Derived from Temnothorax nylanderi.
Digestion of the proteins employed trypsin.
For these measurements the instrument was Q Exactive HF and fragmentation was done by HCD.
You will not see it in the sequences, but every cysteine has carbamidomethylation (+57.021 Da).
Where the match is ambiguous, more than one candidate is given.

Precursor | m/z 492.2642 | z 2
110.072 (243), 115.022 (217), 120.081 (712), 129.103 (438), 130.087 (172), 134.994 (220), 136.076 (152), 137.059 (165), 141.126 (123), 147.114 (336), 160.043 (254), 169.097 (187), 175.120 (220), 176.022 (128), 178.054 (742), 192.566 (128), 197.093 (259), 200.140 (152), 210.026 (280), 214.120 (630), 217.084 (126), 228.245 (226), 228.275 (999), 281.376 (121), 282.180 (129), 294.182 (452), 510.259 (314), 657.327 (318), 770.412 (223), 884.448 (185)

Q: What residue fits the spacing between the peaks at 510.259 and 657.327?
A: It works out to 147.068, which fits phenylalanine (F) (residue mass 147.068).

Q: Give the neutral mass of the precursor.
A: 982.514 Da, i.e. (m/z − 1.00728) × 2.

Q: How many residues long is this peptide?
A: Residues: 8.

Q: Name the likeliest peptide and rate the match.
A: VNLFTDFK - 99%

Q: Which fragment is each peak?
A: [(120.081, "imm. F"), (129.103, "y1-18"), (130.087, "y1-17"), (147.114, "y1"), (197.093, "b2-17"), (214.120, "b2"), (217.084, "int. TD"), (294.182, "y2"), (510.259, "y4"), (657.327, "y5"), (770.412, "y6"), (884.448, "y7")]